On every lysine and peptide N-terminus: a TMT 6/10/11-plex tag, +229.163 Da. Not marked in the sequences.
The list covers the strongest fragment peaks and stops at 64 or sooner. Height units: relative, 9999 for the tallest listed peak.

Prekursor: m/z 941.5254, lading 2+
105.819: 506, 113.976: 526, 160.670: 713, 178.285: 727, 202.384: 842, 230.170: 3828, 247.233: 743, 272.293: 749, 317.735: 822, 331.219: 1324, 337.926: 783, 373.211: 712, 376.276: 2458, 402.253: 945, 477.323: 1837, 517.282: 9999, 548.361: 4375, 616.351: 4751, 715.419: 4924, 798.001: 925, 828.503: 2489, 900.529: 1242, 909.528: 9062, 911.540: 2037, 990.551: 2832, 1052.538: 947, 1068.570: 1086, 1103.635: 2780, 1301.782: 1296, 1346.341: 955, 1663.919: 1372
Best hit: TADVVIM[Oxidation]MLDATK [55%] / TADVVIMM[Oxidation]LDATK [45%]
Species: Canis lupus
Peak identities for the first candidate: 517.282: b3; 909.528: precursor-64^2; 715.419: b5; 616.351: b4; 548.361: y3; 230.170: whole tag; 990.551: y7-64; 1103.635: y8-64; 828.503: b6; 376.276: y1; 911.540: b7-64; 477.323: y2; 331.219: b1; 402.253: b2

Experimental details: Species: Canis lupus familiaris. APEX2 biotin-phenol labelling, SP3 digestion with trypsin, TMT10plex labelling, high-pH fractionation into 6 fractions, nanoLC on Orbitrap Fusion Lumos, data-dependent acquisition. Experimental condition: strain: MDCK-II. Peptides were produced with trypsin as the protease. Instrument used: Orbitrap Fusion Lumos.